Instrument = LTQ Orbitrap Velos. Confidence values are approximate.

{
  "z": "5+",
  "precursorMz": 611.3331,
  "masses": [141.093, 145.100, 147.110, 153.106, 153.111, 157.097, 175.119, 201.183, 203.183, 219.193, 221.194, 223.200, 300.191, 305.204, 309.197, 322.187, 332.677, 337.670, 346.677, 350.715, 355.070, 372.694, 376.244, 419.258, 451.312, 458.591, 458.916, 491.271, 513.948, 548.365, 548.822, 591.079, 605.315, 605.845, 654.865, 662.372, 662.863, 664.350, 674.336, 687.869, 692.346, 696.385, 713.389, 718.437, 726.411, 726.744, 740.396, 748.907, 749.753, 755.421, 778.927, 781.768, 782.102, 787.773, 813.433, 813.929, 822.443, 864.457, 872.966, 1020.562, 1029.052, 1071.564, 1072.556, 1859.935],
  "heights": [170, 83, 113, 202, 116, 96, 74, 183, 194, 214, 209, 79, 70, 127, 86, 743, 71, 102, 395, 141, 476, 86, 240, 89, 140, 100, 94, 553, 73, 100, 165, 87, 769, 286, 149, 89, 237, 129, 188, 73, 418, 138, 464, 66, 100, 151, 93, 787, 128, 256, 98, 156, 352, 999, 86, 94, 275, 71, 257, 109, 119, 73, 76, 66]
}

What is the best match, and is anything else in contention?
(+304.21)-ADNSPSK(+304.21)TFATNNINK(+304.21)DFR
Reliability: 0.99
Close rivals: none found

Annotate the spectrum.
- y1, 175.12
- y2, 322.19
- b1, 376.24
- b2, 491.27
- y6++, 548.82
- b3, 605.32
- y7++, 605.85
- b7++, 654.87
- internal NK(+304.21)D, 662.37
- y8++, 662.86
- a4, 664.35
- b4-H2O, 674.34
- b4, 692.35
- b8-H2O++, 696.39
- y9++, 713.39
- internal PSK(+304.21)T, 718.44
- y13+++, 726.41
- y13+++ M+1, 726.74
- y10-NH3++, 740.40
- y10++, 748.91
- y14+++, 755.42
- b9++, 778.93
- y15+++, 787.77
- y11-H2O++, 813.43
- y11-NH3++, 813.93
- y11++, 822.44
- y12-NH3++, 864.46
- y12++, 872.97